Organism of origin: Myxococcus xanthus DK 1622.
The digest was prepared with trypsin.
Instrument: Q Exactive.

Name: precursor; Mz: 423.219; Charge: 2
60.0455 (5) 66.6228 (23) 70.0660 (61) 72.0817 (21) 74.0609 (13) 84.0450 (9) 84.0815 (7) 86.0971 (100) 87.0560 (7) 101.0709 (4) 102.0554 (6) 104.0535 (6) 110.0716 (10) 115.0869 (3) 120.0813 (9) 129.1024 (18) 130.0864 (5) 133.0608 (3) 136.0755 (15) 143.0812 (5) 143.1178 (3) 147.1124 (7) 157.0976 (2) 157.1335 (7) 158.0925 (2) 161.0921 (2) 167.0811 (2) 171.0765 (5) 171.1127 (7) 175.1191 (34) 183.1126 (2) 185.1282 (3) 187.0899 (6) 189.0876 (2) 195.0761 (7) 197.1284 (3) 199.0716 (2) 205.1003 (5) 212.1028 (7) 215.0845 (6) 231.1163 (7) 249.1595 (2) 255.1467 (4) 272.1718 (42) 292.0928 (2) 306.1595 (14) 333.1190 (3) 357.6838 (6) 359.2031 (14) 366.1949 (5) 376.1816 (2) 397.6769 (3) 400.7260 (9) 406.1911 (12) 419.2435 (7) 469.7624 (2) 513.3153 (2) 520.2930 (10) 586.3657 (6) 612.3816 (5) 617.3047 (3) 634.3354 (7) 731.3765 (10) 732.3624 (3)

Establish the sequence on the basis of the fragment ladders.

The precursor at m/z 423.219, charge 2+, has a neutral mass of 844.423 Da.

From the C-terminus, the y series, with water plus one proton (19.018) as its origin:
y1 175.1191: +156.1013 = R
y2 306.1595: +131.0404 = M
y3 419.2435: +113.0840 = L/I
y4 520.2930: +101.0495 = T
y5 634.3354: +114.0424 = N
Remainder from the last y ion to MH+: 211.10 = possibly N + P

Putting the steps together: {211.10}NTLMR. This is not a full sequence. Leu and Ile weigh the same, so both are written L.

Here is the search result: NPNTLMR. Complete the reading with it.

211.10 Da is NP, whose residues add up to 211.096.
Calculated mass 844.423 Da; observed 844.423 Da.

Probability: 99%
Fragment matches: 70.0660 Imm-P, 74.0609 Imm-T, 86.0971 Imm-L/I, 87.0560 a1, 104.0535 Imm-M, 158.0925 y1-17, 175.1191 y1, 195.0761 b2-17, 212.1028 b2, 306.1595 y2, 357.6838 y6-17^2, 366.1949 y6^2, 419.2435 y3, 520.2930 y4, 617.3047 y5-17, 634.3354 y5